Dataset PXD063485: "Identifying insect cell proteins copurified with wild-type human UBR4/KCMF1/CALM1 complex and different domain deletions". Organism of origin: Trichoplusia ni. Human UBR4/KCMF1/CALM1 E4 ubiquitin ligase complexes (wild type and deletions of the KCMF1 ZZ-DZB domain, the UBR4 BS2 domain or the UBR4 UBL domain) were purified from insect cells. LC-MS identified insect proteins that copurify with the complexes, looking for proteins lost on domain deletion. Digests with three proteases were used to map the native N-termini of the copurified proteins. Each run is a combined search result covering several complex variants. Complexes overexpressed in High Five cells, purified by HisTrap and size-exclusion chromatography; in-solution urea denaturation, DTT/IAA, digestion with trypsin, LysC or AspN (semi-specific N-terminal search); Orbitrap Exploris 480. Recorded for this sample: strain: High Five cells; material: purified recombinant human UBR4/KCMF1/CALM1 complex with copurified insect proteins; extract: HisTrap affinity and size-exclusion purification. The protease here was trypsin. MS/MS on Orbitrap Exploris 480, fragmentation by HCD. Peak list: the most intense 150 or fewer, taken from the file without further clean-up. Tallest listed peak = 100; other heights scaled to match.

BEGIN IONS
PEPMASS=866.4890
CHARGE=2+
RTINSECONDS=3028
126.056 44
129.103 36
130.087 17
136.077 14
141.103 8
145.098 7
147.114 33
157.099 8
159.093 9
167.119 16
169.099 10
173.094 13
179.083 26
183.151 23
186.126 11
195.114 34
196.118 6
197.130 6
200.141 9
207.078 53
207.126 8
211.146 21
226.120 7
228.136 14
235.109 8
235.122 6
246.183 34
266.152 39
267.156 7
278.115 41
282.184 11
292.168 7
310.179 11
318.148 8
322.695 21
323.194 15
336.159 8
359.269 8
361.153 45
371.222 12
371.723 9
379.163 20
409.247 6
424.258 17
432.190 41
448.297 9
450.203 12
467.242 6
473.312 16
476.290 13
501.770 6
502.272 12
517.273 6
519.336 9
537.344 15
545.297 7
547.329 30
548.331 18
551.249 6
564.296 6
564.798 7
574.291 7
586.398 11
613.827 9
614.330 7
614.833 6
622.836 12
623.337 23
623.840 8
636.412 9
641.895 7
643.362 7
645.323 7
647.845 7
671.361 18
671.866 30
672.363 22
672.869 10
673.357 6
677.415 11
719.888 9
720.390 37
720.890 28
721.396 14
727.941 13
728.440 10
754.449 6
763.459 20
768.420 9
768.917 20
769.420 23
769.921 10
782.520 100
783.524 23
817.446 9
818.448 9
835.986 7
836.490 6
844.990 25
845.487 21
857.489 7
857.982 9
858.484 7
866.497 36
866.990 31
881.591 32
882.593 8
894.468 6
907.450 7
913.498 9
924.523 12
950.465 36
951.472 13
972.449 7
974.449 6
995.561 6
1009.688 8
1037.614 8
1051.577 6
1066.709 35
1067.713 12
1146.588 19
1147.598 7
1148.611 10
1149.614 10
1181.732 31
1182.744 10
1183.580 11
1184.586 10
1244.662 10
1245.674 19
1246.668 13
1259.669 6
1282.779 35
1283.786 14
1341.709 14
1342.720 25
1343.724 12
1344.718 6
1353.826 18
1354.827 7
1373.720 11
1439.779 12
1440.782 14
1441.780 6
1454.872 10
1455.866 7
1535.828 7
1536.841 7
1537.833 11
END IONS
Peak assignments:
147.114	y1 +K
246.183	y2 +V
359.269	y3 +I
473.312	y4 +N
586.398	y5 +I
782.520	y7 +PV
881.591	y8 +V
1009.688	y9 +K
1066.709	y10 +G
1181.732	y11 +D
1282.779	y12 +T
641.895	y12(2+)
1353.826	y13 +A
677.415	y13(2+)
1454.872	y14 +T
727.941	y14(2+)
763.459	y15(2+) +A
207.078	b1 +(carb)-Y
278.115	b2 +A
379.163	b3 +T
450.203	b4 +A
551.249	b5 +T
950.465	b9
1146.588	b11 +PV
1259.669	b12 +I
1373.720	b13 +N
129.103	y1-H2O
130.087	y1-NH3
754.449	y15-H2O(2+)
361.153	b3-H2O
432.190	b4-H2O
564.798	b11-H2O(2+)
179.083	a1
857.489	precursor-H2O(2+)
857.982	precursor-NH3(2+)
866.497	precursor(2+)
145.098	int. AT-CO
173.094	int. AT
186.126	int. GK
197.130	int. VP
200.141	int. IN-CO
228.136	int. IN
424.258	int. PVIN
537.344	int. PVINI
636.412	int. PVINIV
136.077	imm Y
728.440	y14(2+) isotope
783.524	y7 isotope
858.484	precursor-NH3(2+) isotope
866.990	precursor(2+) isotope
882.593	y8 isotope
951.472	b9 isotope
1067.713	y10 isotope
1147.598	b11 isotope
1148.611	b11 2nd isotope
1149.614	b11 3rd isotope
1182.744	y11 isotope
1283.786	y12 isotope
1354.827	y13 isotope
1455.866	y14 isotope
Possible sequences: {"(carb)-YATATDGKVPVINIVK": 0.90}
Modified residues: carbamylation on the N-terminus
Calculated mass: 1730.9567 Da
Error: +3.9 ppm
Matched intensity: 50%
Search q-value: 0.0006
From protein: Large ribosomal subunit protein uL15 (LOC113508582, A0A7E5X521)
Location: 90-105
Species: Trichoplusia ni
Order not shown by the fragments: P10-V11